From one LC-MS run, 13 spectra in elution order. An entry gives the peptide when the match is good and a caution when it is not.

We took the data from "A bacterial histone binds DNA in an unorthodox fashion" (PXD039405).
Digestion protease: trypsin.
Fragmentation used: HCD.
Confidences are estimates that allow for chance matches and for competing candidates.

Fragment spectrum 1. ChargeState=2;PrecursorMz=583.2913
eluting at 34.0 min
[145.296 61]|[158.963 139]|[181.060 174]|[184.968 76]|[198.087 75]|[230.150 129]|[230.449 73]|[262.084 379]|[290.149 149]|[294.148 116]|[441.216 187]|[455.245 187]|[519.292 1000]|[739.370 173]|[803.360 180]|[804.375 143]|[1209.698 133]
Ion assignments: no ion series assigned
Assignment: no confident match

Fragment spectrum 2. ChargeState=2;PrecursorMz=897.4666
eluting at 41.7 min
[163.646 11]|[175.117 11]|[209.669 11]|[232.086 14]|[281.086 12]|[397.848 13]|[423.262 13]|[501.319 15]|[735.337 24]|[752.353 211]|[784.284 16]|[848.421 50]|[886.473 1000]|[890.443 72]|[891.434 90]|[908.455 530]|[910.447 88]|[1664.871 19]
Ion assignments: no ion series assigned
Assignment: no peptide assigned

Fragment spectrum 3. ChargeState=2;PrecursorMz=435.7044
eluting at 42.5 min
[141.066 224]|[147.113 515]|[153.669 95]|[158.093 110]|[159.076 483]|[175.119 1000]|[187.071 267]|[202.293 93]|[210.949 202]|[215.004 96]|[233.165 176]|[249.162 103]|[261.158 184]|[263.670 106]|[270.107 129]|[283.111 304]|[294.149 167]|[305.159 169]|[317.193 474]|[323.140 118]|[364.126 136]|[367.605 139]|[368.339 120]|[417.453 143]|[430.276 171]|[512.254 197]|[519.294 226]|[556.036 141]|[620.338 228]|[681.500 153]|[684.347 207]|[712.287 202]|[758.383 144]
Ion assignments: y1 (147.113), a2 (159.076), b2 (187.071), b3-18 (270.107), y2 (294.149), y4 (512.254), y5-64 (519.294), y6-64 (620.338), y6 (684.347)
Assignment: GETAAFM[Oxidation]K 60%

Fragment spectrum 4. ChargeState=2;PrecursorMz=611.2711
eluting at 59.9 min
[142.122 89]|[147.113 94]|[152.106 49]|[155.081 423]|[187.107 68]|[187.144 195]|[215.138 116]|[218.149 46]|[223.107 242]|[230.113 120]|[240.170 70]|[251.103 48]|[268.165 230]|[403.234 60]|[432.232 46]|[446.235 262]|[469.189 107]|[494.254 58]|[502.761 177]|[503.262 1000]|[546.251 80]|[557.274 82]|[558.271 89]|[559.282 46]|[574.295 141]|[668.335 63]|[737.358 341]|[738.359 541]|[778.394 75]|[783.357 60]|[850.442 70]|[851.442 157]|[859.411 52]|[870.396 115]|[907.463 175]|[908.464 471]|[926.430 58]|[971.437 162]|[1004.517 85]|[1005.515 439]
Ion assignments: no ion series assigned
Assignment: no confident match
Several fragments fit a peptide of similar m/z: LTPGIYQGGNAK (2+, m/z 609.83): y1 (147.113), b2 (215.138), y2 (218.149), y5 (446.235), y6 (574.295), y7 (737.358), y8 (850.442), y9 (907.463), y10 (1004.517)

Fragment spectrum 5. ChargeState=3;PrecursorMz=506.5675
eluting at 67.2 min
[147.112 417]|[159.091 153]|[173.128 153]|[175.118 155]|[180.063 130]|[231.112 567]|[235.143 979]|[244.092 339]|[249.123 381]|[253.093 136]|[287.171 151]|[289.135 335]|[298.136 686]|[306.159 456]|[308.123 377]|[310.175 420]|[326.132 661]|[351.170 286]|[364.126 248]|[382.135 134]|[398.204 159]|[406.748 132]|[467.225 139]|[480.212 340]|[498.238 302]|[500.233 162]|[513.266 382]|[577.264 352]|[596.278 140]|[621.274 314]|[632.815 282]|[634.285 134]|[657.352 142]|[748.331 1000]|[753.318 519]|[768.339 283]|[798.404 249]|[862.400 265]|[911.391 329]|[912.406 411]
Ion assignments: y1 (147.112), a2 (249.123), y3-64 (287.171), y5^2 (289.135), y3 (351.170), internal EHD-18 (364.126), internal EHD (382.135), y4 (480.212), y9^2 (500.233), y5-64 (513.266), y5 (577.264), y6 (634.285), b6-18 (753.318), y8-64 (798.404), y8 (862.400)
Assignment: EFIEHDLGPEGM[Oxidation]K 85%

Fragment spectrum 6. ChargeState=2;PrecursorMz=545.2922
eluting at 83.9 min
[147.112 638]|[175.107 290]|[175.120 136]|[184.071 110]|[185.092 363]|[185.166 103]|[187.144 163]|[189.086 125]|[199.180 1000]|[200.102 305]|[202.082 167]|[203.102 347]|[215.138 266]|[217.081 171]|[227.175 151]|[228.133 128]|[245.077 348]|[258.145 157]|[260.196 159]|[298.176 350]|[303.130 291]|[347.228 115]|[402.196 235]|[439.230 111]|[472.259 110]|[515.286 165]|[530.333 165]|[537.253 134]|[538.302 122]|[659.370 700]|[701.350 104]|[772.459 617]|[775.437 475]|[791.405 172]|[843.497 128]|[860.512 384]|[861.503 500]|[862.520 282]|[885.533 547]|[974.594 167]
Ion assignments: y1 (147.112), b2 (189.086), y2 (260.196), b3 (303.130), b4 (402.196), b5 (515.286), b7 (701.350)
Assignment: STNVLGEELK 80%

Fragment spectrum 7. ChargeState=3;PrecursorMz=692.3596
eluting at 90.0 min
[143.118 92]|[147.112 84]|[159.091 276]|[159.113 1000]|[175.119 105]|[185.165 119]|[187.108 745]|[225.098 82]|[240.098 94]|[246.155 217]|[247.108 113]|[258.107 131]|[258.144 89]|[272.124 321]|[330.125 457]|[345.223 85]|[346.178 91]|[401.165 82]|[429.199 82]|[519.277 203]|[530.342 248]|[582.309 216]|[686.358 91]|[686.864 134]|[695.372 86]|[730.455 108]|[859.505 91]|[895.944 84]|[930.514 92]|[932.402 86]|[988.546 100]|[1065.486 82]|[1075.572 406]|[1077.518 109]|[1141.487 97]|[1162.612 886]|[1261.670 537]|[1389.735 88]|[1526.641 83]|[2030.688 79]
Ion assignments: no ion series assigned
Assignment: none found

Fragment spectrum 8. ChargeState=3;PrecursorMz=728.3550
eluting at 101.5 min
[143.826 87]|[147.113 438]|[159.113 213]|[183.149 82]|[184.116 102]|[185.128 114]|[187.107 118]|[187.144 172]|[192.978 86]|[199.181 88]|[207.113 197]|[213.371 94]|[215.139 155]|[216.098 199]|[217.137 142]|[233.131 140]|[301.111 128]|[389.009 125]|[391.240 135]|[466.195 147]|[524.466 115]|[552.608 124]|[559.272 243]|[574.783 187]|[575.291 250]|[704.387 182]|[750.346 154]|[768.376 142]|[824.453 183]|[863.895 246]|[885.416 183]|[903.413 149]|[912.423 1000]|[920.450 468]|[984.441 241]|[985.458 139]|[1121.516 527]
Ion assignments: no ion series assigned
Assignment: none found

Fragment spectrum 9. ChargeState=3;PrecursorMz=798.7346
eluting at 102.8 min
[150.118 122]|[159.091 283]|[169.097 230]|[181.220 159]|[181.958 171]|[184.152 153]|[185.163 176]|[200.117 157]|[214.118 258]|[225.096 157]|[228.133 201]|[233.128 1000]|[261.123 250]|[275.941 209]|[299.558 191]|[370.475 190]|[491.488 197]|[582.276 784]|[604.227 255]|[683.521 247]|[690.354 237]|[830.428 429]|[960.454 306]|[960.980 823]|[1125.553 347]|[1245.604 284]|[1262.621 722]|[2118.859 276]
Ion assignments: b2 (214.118), y15^2 (830.428), y17^2 (960.980), y10 (1125.553), y11-17 (1245.604), y11 (1262.621)
Assignment: VNPYFNGVQLHETYAITQSGR 90%

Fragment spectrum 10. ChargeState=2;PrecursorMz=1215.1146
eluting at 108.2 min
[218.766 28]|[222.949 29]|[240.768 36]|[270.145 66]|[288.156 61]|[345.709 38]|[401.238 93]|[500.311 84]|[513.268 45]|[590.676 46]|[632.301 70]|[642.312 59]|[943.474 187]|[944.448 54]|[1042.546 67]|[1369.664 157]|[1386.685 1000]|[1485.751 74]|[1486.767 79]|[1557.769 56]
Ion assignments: no ion series assigned
Assignment: unknown
Several fragments fit a peptide of similar m/z: SSLLVEDQAVPTGSAVEIDNQQK (2+, m/z 1214.62): b3 (288.156), b4 (401.238), b5 (500.311), y5 (632.301), b9 (943.474), b10 (1042.546), y13 (1386.685), y14 (1485.751)

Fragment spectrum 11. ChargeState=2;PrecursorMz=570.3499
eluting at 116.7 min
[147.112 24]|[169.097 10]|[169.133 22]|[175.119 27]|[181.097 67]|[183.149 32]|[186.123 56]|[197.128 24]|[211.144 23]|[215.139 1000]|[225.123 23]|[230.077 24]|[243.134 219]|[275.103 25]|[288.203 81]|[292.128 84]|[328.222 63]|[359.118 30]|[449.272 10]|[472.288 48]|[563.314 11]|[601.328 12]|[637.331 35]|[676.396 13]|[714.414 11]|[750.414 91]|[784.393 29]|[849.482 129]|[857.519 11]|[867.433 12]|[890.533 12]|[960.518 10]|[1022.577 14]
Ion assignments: no ion series assigned
Assignment: unknown

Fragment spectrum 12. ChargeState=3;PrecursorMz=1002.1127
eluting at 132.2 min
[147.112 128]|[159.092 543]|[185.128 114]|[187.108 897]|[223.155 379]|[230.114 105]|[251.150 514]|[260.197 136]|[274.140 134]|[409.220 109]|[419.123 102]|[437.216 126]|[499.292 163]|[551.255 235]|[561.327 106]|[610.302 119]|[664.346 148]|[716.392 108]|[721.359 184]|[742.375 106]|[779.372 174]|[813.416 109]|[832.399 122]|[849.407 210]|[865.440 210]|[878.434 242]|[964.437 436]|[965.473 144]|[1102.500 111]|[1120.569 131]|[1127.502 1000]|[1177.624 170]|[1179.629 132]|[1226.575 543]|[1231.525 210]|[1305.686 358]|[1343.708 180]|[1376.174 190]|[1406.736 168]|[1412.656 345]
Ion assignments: no ion series assigned
Assignment: not identified

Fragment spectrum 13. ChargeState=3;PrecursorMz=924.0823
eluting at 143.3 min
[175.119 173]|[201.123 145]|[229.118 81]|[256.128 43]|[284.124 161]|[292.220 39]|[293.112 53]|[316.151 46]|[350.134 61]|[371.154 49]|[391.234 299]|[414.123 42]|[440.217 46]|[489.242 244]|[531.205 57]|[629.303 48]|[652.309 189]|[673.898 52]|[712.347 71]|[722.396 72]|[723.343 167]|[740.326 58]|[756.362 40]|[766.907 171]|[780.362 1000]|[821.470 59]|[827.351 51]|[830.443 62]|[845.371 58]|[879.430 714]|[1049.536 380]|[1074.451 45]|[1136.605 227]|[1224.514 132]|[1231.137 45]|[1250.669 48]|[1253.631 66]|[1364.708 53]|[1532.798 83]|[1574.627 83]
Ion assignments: no ion series assigned
Assignment: no peptide assigned